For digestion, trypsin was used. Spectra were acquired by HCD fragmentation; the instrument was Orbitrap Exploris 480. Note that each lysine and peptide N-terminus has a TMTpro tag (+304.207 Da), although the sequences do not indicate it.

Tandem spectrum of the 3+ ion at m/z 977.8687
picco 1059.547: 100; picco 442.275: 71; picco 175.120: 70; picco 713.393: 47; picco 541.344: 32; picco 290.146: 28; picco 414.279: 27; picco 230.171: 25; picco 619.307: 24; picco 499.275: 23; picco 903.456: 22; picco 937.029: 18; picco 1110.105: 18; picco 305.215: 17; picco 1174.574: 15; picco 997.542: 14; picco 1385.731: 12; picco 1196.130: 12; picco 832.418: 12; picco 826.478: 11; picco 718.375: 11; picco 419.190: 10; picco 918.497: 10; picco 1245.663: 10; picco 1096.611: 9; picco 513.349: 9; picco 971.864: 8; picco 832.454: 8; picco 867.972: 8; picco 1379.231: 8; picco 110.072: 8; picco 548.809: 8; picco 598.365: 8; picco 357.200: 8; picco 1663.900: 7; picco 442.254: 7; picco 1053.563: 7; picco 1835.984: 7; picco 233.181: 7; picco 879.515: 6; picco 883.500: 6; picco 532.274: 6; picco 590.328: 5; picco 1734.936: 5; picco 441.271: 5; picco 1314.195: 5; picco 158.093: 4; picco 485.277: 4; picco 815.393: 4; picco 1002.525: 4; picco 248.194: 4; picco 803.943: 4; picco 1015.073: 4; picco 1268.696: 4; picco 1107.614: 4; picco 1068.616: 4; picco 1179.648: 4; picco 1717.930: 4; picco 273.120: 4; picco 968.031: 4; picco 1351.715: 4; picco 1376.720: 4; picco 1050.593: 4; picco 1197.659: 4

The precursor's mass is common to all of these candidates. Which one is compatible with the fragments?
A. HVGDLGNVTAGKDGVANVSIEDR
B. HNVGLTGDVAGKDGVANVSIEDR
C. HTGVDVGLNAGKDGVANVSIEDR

A

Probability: 99%
Peak annotations:
| m/z | ion |
|---|---|
| 110.072 | immonium H |
| 158.093 | y1-NH3 |
| 175.120 | y1 |
| 273.120 | y2-NH3 |
| 290.146 | y2 |
| 305.215 | intact tag |
| 357.200 | b4^2 |
| 414.279 | a1 |
| 419.190 | y3 |
| 442.254 | b6^2 |
| 442.275 | b1 |
| 499.275 | b7^2 |
| 513.349 | a2 |
| 532.274 | y4 |
| 541.344 | b2 |
| 548.809 | b8^2 |
| 590.328 | b9-H2O^2 |
| 598.365 | b3 |
| 619.307 | y5 |
| 713.393 | b4 |
| 718.375 | y6 |
| 803.943 | y12^2 |
| 815.393 | y7-NH3 |
| 826.478 | b5 |
| 832.418 | y7 |
| 832.454 | y13^2 |
| 867.972 | y14^2 |
| 879.515 | b12^2 |
| 883.500 | b6 |
| 903.456 | y8 |
| 918.497 | y15^2 |
| 937.029 | b13^2 |
| 968.031 | y16^2 |
| 971.864 | prec-H2O^3 |
| 997.542 | b7 |
| 1002.525 | y9 |
| 1015.073 | b15^2 |
| 1050.593 | b16^2 |
| 1053.563 | y18^2 |
| 1059.547 | y10 |
| 1068.616 | a8 |
| 1096.611 | b8 |
| 1107.614 | b17^2 |
| 1110.105 | y19^2 |
| 1174.574 | y11 |
| 1179.648 | b9-H2O |
| 1196.130 | y21^2 |
| 1197.659 | b9 |
| 1245.663 | y22^2 |
| 1268.696 | b10 |
| 1379.231 | b22^2 |
| 1663.900 | y13 |
| 1734.936 | y14 |
| 1835.984 | y15 |